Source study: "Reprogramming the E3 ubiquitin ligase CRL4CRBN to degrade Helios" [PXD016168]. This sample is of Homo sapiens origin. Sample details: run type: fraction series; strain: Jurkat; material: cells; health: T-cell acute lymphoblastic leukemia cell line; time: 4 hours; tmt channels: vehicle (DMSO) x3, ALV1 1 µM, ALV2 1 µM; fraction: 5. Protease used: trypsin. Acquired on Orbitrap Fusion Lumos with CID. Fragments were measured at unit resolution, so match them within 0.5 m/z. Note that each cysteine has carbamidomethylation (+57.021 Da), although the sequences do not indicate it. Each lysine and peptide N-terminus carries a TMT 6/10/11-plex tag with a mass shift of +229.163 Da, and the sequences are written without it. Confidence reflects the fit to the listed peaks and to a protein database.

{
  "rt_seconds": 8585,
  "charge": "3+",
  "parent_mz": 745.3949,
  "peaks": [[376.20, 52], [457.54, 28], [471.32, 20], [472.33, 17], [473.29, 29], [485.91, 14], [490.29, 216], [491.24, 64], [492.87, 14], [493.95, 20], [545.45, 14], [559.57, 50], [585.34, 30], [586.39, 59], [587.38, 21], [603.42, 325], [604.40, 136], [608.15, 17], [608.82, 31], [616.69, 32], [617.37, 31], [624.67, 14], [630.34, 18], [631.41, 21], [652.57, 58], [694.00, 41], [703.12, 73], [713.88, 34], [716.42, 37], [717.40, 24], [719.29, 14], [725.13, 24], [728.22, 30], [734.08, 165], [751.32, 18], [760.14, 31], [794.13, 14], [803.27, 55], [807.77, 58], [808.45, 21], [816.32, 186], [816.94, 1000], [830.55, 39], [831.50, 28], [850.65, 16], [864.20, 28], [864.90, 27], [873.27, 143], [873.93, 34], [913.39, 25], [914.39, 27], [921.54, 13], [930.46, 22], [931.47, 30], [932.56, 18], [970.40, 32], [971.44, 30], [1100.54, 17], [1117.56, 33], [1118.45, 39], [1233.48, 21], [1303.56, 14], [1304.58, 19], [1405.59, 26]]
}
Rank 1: QLCD(-18.01)NAGFDATNILNK
Estimated confidence: moderate, 80%
Runners-up: QLCDNAGFDAT(-18.01)NILNK [very weak, 5%]
Protein: T-complex protein 1 subunit eta (CCT7, Q99832)
Residues: 448-463
Organism: Homo sapiens
Matched peaks under the best match:
  376.20 y1+
  490.29 y2+
  603.42 y3+
  716.42 y4+
  830.55 y5+
  931.47 y6+
  631.41 b3+
  728.22 b4+
  913.39 b6+
  970.40 b7+
  616.69 b9++
  1303.56 b10+
  816.32 b13++
  473.29 y2-NH3+
  585.34 y3-H2O+
  586.39 y3-NH3+
  873.27 b14++ or y14-H2O++
  491.24 y2+ 13C
  587.38 y3-NH3+ 13C
  604.40 y3+ 13C
  932.56 y6+ 13C